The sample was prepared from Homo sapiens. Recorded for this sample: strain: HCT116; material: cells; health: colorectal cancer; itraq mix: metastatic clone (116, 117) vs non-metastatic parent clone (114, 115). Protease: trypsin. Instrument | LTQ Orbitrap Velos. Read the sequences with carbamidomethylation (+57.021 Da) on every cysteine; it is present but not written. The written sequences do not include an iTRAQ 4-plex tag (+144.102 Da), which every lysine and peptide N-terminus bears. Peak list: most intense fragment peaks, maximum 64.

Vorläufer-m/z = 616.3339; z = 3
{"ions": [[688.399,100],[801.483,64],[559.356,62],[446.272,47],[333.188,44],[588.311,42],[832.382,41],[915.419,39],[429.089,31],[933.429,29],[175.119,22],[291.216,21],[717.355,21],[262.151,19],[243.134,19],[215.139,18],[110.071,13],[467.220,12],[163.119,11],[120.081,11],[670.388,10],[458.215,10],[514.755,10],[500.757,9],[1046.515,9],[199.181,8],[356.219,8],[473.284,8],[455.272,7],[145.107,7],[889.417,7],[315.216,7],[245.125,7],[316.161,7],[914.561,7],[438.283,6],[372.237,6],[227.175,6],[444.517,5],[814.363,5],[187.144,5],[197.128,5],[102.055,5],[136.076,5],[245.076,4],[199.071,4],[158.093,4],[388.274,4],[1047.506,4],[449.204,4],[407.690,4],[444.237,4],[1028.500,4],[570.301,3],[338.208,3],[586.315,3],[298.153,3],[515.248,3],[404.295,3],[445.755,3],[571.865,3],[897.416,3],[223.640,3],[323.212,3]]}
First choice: GLGTDEDTLIEILASR
Confidence: 0.99
Elemental formula: C76[13C]3H135N20[15N]O29
Theoretical neutral mass: 1845.9806 Da
Precursor mass error: -0.4 ppm
Share of listed intensity explained: 77%
Cleavages seen: 14 of 15
Protein: Annexin A1 (ANXA1, P04083)
Location: 129-144
Residues whose order the peaks leave open: G1-L2
Assignments:
  175.119 y1
  262.151 y2
  333.188 y3
  446.272 y4
  223.640 y4^2+
  559.356 y5
  688.399 y6
  801.483 y7
  914.561 y8
  315.216 b2
  372.237 b3
  473.284 b4
  588.311 b5
  717.355 b6
  832.382 b7
  933.429 b8
  1046.515 b9
  158.093 y1-17
  245.125 y2-17
  316.161 y3-17
  670.388 y6-18
  455.272 b4-18
  570.301 b5-18
  814.363 b7-18
  915.419 b8-18
  1028.500 b9-18
  187.144 int. TL-28
  197.128 int. TL-18
  199.181 int. LI-28
  215.139 int. TL
  227.175 int. LI
  243.134 int. IE
  245.076 int. DE
  338.208 int. LIE-18
  356.219 int. LIE
  102.055 E immonium